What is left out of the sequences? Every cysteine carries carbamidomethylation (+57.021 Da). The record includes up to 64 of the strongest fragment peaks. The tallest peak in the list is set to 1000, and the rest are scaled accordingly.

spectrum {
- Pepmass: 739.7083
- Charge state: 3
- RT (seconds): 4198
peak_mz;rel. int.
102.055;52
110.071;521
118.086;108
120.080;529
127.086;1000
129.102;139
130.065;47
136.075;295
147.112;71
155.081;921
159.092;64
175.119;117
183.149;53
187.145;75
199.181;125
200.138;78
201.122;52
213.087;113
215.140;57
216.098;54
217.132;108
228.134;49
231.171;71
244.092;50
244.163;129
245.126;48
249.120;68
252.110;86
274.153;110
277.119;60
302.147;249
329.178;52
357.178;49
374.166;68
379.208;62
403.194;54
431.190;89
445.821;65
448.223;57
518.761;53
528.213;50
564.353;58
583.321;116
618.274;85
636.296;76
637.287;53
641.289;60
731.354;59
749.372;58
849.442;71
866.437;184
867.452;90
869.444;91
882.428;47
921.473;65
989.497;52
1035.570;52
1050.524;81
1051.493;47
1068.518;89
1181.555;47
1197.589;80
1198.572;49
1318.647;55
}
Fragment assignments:
- 127.086: a2
- 155.081: b2
- 120.080: imm F
- 110.071: imm H
- 302.147: b3
- 866.437: y7
- 583.321: y5
- 213.087: int DP
- 274.153: a3
- 118.086: y1
- 217.132: int PF-CO
- 431.190: b4
- 1068.518: y9
- 252.110: int HN
- 1050.524: b18++
- 200.138: int NL-CO
- 187.145: int TI-CO
- 231.171: y2
- 849.442: y7-NH3
- 249.120: int FE-CO
- 374.166: int PFE
- 159.092: imm W
- 379.208: int LQH
- 277.119: int FE
- 641.289: b6-NH3
- 749.372: int PWHNTI
- 215.140: int TI
- 1318.647: y11
- 403.194: a4
- 216.098: int NT
- 518.761: b9++
- 329.178: int NTI
- 102.055: imm E
- 201.122: int LS
- 244.092: int EN
- 528.213: b5-NH3
- 228.134: int NL
- 245.126: int PF
- 1051.493: y9-NH3
- 882.428: b8-NH3
Possible sequences:
- GPFENLLQHLSDPWHNTIV: 0.99
Modifications: none
Molecular formula: C102H149N27O29
Monoisotopic mass: 2216.1015 Da
Share of listed intensity explained: 74%
Bond coverage: 10 of 18
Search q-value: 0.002
Cleavage: one end was not made by the enzyme

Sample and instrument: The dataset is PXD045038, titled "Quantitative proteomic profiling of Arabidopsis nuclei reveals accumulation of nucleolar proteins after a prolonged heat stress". The sample derives from Arabidopsis thaliana. Conditions of this sample: strain: Col-0; material: seedling nuclei; time: 15-day-old seedlings; medium: MS medium with 1% sucrose; extract: nuclear protein extract. Enzyme: trypsin. Run on Q Exactive Plus.